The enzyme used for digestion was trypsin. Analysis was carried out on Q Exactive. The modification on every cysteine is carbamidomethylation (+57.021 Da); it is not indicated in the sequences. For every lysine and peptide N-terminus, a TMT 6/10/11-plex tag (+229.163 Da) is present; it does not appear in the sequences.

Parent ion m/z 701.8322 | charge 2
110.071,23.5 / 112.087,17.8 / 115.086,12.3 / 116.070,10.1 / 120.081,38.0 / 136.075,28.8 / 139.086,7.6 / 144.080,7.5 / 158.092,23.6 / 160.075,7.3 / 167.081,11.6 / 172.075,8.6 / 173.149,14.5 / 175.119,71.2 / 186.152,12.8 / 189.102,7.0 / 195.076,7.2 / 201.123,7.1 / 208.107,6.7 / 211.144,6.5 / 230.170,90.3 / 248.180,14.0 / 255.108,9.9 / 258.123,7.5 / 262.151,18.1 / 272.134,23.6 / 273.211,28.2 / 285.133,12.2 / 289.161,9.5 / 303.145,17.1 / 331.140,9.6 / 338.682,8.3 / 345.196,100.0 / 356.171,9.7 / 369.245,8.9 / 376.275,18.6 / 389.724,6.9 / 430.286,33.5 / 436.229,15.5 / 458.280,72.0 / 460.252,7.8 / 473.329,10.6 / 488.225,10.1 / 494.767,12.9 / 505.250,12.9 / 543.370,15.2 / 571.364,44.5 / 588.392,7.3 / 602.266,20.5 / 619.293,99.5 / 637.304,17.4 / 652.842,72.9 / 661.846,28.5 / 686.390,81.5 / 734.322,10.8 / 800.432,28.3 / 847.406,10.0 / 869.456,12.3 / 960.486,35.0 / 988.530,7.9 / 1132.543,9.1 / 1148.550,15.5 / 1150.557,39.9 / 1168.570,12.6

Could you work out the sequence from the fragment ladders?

The precursor ion (m/z 701.8322, charge 2+) has a neutral mass of 1401.650 Da.

y series, read from the C-terminus, starting from water plus a proton (19.018):
y1 175.119: +156.101 = R
y2 289.161: +114.042 = N
y3 436.229: +147.068 = F
From the last y ion to the intact peptide (MH+): 966.43 = a gap (residues unknown)

Take a proton (1.007) as the start and read the b series from the N-terminus:
b1 345.196: +344.189 = D with the terminal +229.16
b2 458.280: +113.084 = L/I
b3 571.364: +113.084 = L/I
b4 686.390: +115.026 = D
b5 800.432: +114.042 = N

Given the precursor mass, the b ion at 800.432 and the y ion at 436.229 break bonds that are 167.00 apart: S(+79.97)

The matching sequence is DLIDNS[+79.9663]FNR, which has a calculated mass of 1401.649 Da. Telling L from I takes more than these masses.

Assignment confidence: 0.99
Marked peaks: 175.119 = y1; 289.161 = y2; 436.229 = y3; 345.196 = b1; 458.280 = b2; 571.364 = b3; 686.390 = b4; 800.432 = b5; 158.092 = y1-NH3; 272.134 = y2-NH3; 505.250 = y4-H3PO4; 619.293 = y5-H3PO4; 734.322 = y6-H3PO4; 847.406 = y7-H3PO4; 960.486 = y8-H3PO4; 869.456 = b6-H3PO4; 430.286 = a2; 543.370 = a3; 652.842 = parent-H3PO4 2+; 112.087 = immonium R-NH3; 120.081 = immonium F; 230.170 = cleaved tag